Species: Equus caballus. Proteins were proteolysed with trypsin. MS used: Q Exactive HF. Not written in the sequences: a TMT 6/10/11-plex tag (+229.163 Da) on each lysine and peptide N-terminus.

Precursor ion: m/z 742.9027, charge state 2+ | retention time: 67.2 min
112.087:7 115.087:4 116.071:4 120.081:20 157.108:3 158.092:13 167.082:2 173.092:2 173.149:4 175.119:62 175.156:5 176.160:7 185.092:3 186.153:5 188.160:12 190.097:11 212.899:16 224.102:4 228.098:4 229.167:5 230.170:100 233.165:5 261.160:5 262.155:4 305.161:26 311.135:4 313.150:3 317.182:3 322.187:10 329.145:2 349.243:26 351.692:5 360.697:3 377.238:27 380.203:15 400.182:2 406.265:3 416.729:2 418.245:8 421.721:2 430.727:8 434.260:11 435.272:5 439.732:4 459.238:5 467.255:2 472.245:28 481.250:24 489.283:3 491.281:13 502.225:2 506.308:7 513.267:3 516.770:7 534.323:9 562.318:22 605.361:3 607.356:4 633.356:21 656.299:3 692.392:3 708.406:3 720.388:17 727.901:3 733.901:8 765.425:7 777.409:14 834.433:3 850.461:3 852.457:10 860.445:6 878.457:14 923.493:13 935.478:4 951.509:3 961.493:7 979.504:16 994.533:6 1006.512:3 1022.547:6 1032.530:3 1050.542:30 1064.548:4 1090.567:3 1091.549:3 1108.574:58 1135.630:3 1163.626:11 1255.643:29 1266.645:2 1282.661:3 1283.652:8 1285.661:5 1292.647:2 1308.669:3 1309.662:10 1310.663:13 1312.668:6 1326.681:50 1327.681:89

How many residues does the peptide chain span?
13 amino acid residues.

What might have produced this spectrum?
FGGAASGTTALFR, confident

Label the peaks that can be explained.
112.087 -> Imm-R-NH3, 120.081 -> Imm-F, 157.108 -> y1-H2O, 158.092 -> y1-NH3, 173.092 -> internal TA, 175.119 -> y1, 230.170 -> whole tag, 233.165 -> internal LF-CO, 261.160 -> internal LF, 305.161 -> y2-NH3, 322.187 -> y2, 349.243 -> a1, 377.238 -> b1, 406.265 -> a2, 418.245 -> y3-NH3, 434.260 -> b2, 435.272 -> y3, 489.283 -> y4-NH3, 491.281 -> b3, 506.308 -> y4, 534.323 -> a4, 562.318 -> b4, 605.361 -> a5, 607.356 -> y5, 633.356 -> b5, 692.392 -> a6, 708.406 -> y6, 720.388 -> b6, 733.901 -> precursor-H2O++, 765.425 -> y7, 777.409 -> b7, 850.461 -> a8, 852.457 -> y8, 860.445 -> b8-H2O, 878.457 -> b8, 923.493 -> y9, 951.509 -> a9, 961.493 -> b9-H2O, 979.504 -> b9, 994.533 -> y10, 1022.547 -> a10, 1032.530 -> b10-H2O, 1050.542 -> b10, 1090.567 -> y12-H2O, 1091.549 -> y12-NH3, 1108.574 -> y12, 1135.630 -> a11, 1163.626 -> b11